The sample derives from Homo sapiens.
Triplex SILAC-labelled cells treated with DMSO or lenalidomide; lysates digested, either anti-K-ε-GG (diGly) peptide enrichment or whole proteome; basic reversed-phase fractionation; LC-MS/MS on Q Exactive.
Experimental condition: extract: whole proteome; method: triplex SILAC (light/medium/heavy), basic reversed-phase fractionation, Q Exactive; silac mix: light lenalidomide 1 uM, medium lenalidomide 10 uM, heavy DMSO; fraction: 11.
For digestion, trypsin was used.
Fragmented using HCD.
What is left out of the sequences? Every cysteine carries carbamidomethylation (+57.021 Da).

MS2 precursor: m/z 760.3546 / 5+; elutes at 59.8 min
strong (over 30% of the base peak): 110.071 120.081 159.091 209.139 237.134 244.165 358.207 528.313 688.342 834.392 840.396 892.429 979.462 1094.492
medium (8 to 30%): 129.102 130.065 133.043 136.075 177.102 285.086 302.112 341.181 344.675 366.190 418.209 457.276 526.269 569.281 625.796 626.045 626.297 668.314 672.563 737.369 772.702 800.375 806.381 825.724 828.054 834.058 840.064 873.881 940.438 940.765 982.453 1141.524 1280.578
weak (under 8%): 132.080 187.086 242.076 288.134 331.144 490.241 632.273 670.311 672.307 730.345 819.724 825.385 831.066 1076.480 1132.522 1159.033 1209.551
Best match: HVFGQPAKADQCYEDVRVSQTTWDSGFCAVNPK [99%]
Mods: only the fixed ones
Molecular formula: C165H245N47O53S2
Error: +0.1 ppm
Matched intensity: 76%
Protein's organism: Homo sapiens
Stretches of unproven order: H1-V2, F3-Q5, P6-A7, K8-D10, Q11-C12, Y13-D15, V16-Q20, P32-K33
Peak labels: {"imm. H": 110.071, "imm. F": 120.081, "y1-H2O+": 129.102, "imm. C(cam)": 133.043, "imm. Y": 136.075, "imm. W": 159.091, "a2+": 209.139, "b2+": 237.134, "y2+": 244.165, "TW internal": 288.134, "WD internal": 302.112, "CAV internal": 331.144, "y3-NH3+": 341.181, "y6++": 344.675, "y3+": 358.207, "b3-H2O+": 366.190, "y7++": 418.209, "y4+": 457.276, "y9++": 490.241, "b10++": 526.269, "y5+": 528.313, "b5+": 569.281, "y11-NH3++": 632.273, "b12++": 670.311, "y6+": 688.342, "b7+": 737.369, "b20+++": 772.702, "b21+++": 806.381, "b22+++": 840.064, "b22+++ isotope": 840.396, "b15++": 873.881, "y8+": 892.429, "b24+++": 940.438, "b24+++ isotope": 940.765, "y9+": 979.462, "y10-H2O+": 1076.480, "y10+": 1094.492, "y11+": 1280.578}